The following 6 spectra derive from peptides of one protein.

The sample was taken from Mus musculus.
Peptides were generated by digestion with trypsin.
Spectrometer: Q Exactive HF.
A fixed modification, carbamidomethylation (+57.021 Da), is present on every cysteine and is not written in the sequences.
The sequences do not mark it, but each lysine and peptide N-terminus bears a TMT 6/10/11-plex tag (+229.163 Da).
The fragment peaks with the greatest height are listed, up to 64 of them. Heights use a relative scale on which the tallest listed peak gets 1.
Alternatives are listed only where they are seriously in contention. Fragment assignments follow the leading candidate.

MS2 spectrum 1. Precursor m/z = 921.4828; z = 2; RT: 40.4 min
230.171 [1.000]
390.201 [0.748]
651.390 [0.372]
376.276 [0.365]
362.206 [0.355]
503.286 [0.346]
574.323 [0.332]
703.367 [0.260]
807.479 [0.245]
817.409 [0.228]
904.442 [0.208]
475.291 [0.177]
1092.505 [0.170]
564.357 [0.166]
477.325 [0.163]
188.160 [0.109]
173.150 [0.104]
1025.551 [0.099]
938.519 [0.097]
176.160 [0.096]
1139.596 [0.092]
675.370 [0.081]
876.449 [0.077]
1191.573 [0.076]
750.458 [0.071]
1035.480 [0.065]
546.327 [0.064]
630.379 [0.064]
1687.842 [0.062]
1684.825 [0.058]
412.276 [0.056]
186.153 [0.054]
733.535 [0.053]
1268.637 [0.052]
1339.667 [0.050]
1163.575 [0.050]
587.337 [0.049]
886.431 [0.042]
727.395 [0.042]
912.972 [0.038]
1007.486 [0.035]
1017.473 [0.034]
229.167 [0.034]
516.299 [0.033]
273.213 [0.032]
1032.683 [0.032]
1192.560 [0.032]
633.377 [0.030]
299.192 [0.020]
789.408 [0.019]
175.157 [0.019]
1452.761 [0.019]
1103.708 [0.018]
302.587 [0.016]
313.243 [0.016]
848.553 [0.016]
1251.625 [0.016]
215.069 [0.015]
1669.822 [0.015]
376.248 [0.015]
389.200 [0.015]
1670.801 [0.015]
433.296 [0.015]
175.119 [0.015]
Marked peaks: 230.17 = whole tag, 362.21 = a1+, 376.28 = y1+, 390.20 = b1+, 475.29 = a2+, 477.33 = y2+, 503.29 = b2+, 546.33 = a3+, 564.36 = y3+, 574.32 = b3+, 633.38 = y4-H2O+, 651.39 = y4+, 675.37 = a4+, 703.37 = b4+, 750.46 = y5+, 807.48 = y6+, 817.41 = b5+, 876.45 = a6+, 886.43 = b6-H2O+, 904.44 = b6+, 912.97 = parent-NH3++, 938.52 = y7+, 1007.49 = a7+, 1017.47 = b7-H2O+, 1025.55 = y8+, 1035.48 = b7+, 1092.51 = b8+, 1139.60 = y9+, 1163.58 = a9+, 1191.57 = b9+, 1268.64 = y10+, 1339.67 = y11+, 1452.76 = y12+
Best candidate: CLAENSMGVSSTK
Conf.: firm
Other contenders: none

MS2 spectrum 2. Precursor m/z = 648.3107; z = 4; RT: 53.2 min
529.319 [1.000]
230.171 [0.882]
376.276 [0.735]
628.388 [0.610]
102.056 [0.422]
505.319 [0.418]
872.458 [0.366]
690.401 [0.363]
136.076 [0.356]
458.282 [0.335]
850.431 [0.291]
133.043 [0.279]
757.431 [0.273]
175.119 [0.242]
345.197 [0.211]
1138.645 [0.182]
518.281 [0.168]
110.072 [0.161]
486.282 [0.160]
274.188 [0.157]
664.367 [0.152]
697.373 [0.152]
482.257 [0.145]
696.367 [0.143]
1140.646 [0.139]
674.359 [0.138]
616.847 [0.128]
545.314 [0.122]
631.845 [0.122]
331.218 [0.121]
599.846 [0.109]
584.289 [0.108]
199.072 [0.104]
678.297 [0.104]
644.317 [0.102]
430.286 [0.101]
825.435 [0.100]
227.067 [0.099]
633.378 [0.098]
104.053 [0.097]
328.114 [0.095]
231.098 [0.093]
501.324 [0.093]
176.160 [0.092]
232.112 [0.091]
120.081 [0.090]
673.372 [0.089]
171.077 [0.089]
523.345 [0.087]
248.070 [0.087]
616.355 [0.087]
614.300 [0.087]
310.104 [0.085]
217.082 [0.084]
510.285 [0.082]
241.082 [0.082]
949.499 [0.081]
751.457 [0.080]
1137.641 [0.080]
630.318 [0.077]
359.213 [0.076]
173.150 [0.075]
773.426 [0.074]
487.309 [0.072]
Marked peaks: 102.06 = Imm-E, 133.04 = Imm-C(cam), 136.08 = Imm-Y, 199.07 = int(DT-H2O), 217.08 = int(DT), 230.17 = whole tag, 231.10 = int(TE), 248.07 = int(SC), 345.20 = b1+, 376.28 = y1+, 430.29 = a2+, 458.28 = b2+, 487.31 = y2-H2O+, 501.32 = a3+, 505.32 = y2+, 529.32 = b3+, 616.36 = y3-NH3+, 628.39 = b4+, 633.38 = y3+, 673.37 = y4-NH3+, 690.40 = y4+, 757.43 = b5+, 850.43 = y5+, 872.46 = b6+, 949.50 = y6+
Best candidate: DLAVEDTEEYSCVCGQEK
Conf.: firm
Other contenders: none

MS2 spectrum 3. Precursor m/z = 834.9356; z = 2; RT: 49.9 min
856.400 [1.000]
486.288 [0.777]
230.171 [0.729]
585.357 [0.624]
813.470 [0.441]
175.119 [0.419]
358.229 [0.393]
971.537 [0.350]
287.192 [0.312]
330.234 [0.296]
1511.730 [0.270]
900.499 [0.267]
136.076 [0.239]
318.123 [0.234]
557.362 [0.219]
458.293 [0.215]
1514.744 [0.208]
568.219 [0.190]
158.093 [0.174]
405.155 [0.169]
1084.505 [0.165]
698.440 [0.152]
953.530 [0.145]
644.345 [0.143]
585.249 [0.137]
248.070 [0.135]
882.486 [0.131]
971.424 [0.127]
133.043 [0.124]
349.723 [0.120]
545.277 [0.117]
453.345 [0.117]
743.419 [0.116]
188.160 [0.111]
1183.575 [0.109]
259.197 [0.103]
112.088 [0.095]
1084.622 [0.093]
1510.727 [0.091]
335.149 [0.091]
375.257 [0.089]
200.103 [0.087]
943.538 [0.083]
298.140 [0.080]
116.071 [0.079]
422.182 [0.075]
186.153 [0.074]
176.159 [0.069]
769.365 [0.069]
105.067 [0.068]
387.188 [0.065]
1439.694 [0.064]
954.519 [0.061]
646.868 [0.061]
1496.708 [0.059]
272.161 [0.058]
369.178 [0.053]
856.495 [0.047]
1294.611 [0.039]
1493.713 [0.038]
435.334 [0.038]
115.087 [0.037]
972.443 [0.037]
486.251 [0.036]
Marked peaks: 112.09 = Imm-R-NH3, 133.04 = Imm-C(cam), 136.08 = Imm-Y, 158.09 = y1-NH3+, 175.12 = y1+, 200.10 = int(AQ), 230.17 = whole tag, 248.07 = int(SC), 259.20 = a1+, 272.16 = int(SAI), 287.19 = b1+, 318.12 = y2-NH3+, 330.23 = a2+, 335.15 = y2+, 358.23 = b2+, 387.19 = int(LDSA), 405.16 = y3-NH3+, 422.18 = y3+, 458.29 = a3+, 486.29 = b3+, 557.36 = a4+, 568.22 = y4-NH3+, 585.25 = y4+, 585.36 = b4+, 698.44 = b5+, 769.37 = y6+, 813.47 = b6+, 856.40 = y7+, 882.49 = b7-H2O+, 900.50 = b7+, 943.54 = a8+, 953.53 = b8-H2O+, 954.52 = b8-NH3+, 971.42 = y8+, 971.54 = b8+, 1084.51 = y9+, 1084.62 = b9+, 1183.58 = y10+, 1294.61 = y11-NH3+
Best candidate: GAQVLDSAIYSCR
Conf.: firm
Other contenders: none

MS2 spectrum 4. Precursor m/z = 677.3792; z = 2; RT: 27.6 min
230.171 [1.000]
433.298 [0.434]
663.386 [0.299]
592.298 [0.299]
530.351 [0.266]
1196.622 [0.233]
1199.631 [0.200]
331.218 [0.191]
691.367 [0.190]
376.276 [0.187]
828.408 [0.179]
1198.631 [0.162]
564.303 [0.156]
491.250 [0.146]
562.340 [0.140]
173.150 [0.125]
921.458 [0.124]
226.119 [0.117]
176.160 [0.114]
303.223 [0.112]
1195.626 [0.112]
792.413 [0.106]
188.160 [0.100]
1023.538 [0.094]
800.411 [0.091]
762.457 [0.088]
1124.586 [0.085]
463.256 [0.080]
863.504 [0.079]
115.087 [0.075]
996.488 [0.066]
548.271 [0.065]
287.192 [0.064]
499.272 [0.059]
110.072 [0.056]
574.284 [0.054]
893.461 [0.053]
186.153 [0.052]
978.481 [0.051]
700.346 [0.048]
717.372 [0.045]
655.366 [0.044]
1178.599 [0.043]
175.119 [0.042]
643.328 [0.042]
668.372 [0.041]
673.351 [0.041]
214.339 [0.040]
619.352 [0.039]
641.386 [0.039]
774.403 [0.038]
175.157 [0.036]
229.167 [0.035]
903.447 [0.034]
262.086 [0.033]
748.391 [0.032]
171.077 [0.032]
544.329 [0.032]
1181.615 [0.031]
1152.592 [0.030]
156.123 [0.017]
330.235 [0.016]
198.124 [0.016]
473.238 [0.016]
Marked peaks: 230.17 = whole tag, 262.09 = int(CT), 303.22 = a1+, 331.22 = b1+, 376.28 = y1+, 433.30 = y2+, 463.26 = a2+, 473.24 = b2-H2O+, 491.25 = b2+, 544.33 = y3-H2O+, 562.34 = y3+, 564.30 = a3+, 574.28 = b3-H2O+, 592.30 = b3+, 663.39 = y4+, 668.37 = parent-H2O++, 673.35 = b4-H2O+, 691.37 = b4+, 762.46 = y5+, 774.40 = b5-H2O+, 792.41 = b5+, 863.50 = y6+, 893.46 = a6+, 903.45 = b6-H2O+, 921.46 = b6+, 978.48 = b7+, 1023.54 = y7+
Best candidate: TCTVTEGK
Conf.: firm
Other contenders: none

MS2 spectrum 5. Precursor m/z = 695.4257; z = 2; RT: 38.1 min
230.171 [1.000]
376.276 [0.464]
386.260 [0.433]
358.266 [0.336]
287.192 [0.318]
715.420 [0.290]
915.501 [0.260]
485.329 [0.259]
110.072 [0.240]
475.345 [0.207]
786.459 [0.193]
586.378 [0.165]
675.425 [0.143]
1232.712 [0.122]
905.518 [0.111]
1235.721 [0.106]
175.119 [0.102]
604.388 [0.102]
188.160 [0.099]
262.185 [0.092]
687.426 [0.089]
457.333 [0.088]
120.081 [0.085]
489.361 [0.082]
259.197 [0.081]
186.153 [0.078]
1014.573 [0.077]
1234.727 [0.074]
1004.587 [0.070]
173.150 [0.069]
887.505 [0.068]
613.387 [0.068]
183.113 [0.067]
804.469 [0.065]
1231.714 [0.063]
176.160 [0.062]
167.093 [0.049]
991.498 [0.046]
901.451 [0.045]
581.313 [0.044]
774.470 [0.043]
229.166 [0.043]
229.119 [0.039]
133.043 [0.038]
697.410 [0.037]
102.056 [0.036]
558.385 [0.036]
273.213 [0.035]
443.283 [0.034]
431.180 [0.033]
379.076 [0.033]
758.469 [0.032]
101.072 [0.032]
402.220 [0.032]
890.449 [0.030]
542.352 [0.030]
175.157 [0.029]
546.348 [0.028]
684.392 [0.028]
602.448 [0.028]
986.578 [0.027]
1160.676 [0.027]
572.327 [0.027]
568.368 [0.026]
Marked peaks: 102.06 = Imm-E, 229.12 = int(EV), 230.17 = whole tag, 259.20 = a1+, 287.19 = b1+, 358.27 = a2+, 376.28 = y1+, 386.26 = b2+, 431.18 = int(TEAE), 457.33 = a3+, 475.35 = y2+, 485.33 = b3+, 558.39 = a4+, 568.37 = b4-H2O+, 586.38 = b4+, 604.39 = y3+, 675.43 = y4+, 687.43 = a5+, 697.41 = b5-H2O+, 715.42 = b5+, 786.46 = b6+, 804.47 = y5+, 887.51 = y6-H2O+, 905.52 = y6+, 915.50 = b7+, 986.58 = y7-H2O+, 1004.59 = y7+, 1014.57 = b8+
Best candidate: GVVTEAEVK
Conf.: firm
Other contenders: none

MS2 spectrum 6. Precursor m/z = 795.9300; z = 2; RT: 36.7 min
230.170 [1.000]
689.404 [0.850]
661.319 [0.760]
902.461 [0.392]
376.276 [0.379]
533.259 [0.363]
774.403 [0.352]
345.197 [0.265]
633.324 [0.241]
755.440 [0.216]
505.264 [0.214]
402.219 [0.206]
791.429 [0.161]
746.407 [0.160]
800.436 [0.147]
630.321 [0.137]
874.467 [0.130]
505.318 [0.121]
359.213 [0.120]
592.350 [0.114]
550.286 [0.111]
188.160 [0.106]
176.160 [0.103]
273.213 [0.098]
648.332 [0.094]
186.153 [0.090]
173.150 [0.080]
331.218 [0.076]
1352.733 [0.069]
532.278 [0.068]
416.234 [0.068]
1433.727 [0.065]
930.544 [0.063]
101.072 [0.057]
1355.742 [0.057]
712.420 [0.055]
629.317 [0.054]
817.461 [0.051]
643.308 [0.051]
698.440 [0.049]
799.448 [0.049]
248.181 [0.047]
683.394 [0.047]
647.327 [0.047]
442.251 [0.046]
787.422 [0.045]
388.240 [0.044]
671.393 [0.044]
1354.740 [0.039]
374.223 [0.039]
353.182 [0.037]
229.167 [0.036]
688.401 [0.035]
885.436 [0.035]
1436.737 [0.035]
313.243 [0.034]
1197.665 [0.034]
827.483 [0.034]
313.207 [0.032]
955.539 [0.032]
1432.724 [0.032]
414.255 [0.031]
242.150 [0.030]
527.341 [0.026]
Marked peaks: 101.07 = Imm-Q, 230.17 = whole tag, 242.15 = int(QL), 345.20 = b1+, 374.22 = a2+, 376.28 = y1+, 402.22 = b2+, 505.26 = a3+, 505.32 = y2+, 533.26 = b3+, 592.35 = y3+, 633.32 = a4+, 643.31 = b4-H2O+, 661.32 = b4+, 671.39 = y4-H2O+, 689.40 = y4+, 746.41 = a5+, 774.40 = b5+, 787.42 = parent-NH3++, 799.45 = y5-H2O+, 800.44 = y5-NH3+, 817.46 = y5+, 874.47 = a6+, 885.44 = b6-NH3+, 902.46 = b6+, 930.54 = y6+
Best candidate: DGMQLQPSEK
Conf.: good
Other contenders: none

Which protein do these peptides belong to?
Obscurin (Obscn, A2AAJ9).